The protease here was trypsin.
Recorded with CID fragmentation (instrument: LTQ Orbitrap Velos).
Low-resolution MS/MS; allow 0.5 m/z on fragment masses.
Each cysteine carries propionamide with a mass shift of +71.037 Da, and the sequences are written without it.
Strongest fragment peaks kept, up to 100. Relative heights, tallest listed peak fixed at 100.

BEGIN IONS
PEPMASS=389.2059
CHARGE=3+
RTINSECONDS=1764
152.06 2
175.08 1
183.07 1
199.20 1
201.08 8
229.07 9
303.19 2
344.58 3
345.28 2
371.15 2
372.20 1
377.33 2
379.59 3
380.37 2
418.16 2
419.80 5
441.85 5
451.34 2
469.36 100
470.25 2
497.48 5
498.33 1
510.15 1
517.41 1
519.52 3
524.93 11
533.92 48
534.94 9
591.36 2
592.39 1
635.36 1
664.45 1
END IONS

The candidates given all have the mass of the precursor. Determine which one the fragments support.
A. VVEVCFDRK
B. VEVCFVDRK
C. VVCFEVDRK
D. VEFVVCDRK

B - VEVCFVDRK.

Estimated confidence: 0.99
Fragment matches:
201.08 → a2
229.07 → b2
419.80 → y6²⁺
469.36 → y7²⁺
524.93 → y8-H2O²⁺
533.92 → y8²⁺